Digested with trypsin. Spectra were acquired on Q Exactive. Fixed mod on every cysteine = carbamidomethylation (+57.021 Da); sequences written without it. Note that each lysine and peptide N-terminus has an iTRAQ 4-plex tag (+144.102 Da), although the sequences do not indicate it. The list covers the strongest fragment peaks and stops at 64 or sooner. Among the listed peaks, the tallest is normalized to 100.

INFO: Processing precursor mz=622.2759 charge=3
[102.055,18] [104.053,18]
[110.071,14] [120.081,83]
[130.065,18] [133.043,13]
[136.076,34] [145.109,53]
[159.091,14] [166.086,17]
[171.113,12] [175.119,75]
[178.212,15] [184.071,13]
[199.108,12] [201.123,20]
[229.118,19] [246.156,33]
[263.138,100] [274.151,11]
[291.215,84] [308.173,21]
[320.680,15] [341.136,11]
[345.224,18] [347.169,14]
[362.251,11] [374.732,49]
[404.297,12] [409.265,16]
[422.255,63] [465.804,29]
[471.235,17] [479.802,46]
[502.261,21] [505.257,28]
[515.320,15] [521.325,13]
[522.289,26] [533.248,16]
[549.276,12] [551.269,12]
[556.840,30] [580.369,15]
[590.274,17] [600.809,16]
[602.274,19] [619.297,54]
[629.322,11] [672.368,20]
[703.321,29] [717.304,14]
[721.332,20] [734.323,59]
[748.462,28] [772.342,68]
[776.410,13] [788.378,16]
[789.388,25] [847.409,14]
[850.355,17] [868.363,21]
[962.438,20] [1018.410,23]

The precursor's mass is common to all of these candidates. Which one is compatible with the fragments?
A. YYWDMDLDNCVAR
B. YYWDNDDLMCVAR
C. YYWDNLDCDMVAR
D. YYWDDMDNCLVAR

Choice A (YYWDMDLDNCVAR). Matched b and y ions: 12 for A, 7 for B, 6 for C and 8 for D.

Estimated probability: 99%
Fragment assignments: 175.119 (y1), 246.156 (y2), 345.224 (y3), 505.257 (y4), 619.297 (y5), 734.323 (y6), 847.409 (y7), 962.438 (y8), 308.173 (b1), 471.235 (b2), 772.342 (b4), 1018.410 (b6), 602.274 (y5-NH3), 717.304 (y6-NH3), 629.322 (a3), 104.053 (imm(M)), 133.043 (imm(C(cam))), 136.076 (imm(Y)), 159.091 (imm(W)), 145.109 (whole tag)